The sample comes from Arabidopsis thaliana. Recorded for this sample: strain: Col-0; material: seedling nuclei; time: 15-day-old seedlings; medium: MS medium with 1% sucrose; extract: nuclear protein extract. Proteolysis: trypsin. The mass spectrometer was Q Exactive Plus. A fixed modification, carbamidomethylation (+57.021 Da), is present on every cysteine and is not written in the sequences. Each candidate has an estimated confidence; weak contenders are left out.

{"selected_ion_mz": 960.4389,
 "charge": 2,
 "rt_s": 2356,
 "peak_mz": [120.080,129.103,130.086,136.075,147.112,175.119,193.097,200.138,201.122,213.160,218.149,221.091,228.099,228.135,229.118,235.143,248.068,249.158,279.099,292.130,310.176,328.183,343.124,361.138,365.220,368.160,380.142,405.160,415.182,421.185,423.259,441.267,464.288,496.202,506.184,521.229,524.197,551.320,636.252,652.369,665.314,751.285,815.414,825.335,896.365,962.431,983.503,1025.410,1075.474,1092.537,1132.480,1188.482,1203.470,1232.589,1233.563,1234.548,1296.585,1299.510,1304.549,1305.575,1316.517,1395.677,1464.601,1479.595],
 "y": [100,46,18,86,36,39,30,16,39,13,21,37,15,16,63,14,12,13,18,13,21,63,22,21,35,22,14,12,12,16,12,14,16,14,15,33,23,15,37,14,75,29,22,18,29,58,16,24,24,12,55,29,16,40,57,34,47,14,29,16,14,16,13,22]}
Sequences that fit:
- EVVLYQYEACPFCNK	0.99
Mass error: +2.0 ppm | Backbone bonds with an ion: 11 of 14 | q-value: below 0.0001 | Measured neutral mass: 1918.863 Da | Stretches of unproven order: E1-V2, P11-F12, C13-N14
Ion assignments:
- y1 +K, 147.112
- y3 +CN, 421.185
- y5 +PF, 665.314
- y6 +C, 825.335
- y7 +A, 896.365
- y8 +E, 1025.410
- y9 +Y, 1188.482
- y10 +Q, 1316.517
- y11 +Y, 1479.595
- b2 +EV, 229.118
- b3 +V, 328.183
- b4 +L, 441.267
- y1-H2O, 129.103
- y1-NH3, 130.086
- y10-NH3, 1299.510
- b3-H2O, 310.176
- b4-H2O, 423.259
- a2, 201.122
- int(CPF), 405.160
- immonium F, 120.080
- immonium Y, 136.075